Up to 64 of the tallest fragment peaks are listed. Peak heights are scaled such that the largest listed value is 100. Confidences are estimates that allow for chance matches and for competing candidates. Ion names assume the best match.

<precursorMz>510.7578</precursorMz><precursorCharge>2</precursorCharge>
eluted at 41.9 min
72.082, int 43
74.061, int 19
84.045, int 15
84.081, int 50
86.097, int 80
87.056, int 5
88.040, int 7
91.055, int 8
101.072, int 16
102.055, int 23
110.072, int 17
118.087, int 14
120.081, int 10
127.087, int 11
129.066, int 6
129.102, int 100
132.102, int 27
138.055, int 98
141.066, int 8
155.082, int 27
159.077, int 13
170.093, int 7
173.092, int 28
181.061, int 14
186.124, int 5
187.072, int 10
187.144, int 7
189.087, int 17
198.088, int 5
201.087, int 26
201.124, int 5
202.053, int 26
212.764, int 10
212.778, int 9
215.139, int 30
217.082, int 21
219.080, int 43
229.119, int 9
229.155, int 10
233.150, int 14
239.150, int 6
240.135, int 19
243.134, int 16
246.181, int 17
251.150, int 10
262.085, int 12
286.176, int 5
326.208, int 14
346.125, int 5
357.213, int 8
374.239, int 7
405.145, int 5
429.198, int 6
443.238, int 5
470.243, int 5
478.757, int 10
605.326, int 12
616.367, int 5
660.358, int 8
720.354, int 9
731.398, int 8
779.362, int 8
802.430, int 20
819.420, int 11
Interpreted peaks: {"imm. L/I": 86.097, "imm. K-NH3": 84.081, "imm. V": 72.082, "b2": 219.080, "b2-CH4SO": 155.082, "imm. E": 102.055, "y7": 802.430, "y2": 246.181, "imm. Q": 101.072, "imm. E-H2O": 84.045, "y1": 118.087, "y2-NH3": 229.155, "p-CH4SO++": 478.757, "y6": 731.398, "y3-NH3": 357.213, "imm. D": 88.040, "y3": 374.239, "internal ADLE": 429.198, "y5": 616.367, "b4": 405.145}
Peptide: AM(ox)ADLEQKV
Estimated probability: 0.99
Mods: oxidation on M2; Theoretical neutral mass: 1019.4957 Da; Error: +5.2 ppm; Bond coverage: 6 of 8; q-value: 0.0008; Protein's organism: Homo sapiens; Measured neutral mass: 1019.501 Da; Residues the ladder does not order: A1-M2, L5-E6

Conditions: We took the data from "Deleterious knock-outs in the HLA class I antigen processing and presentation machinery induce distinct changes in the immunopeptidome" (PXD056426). Sample: Homo sapiens. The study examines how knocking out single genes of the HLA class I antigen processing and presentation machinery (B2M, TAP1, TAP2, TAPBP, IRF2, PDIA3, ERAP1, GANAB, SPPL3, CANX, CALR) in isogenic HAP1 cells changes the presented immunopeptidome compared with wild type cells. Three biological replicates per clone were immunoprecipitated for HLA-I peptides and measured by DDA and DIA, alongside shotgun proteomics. The peptides were measured without protease digestion. Tandem mass spectra were obtained on Q Exactive HF by means of HCD fragmentation.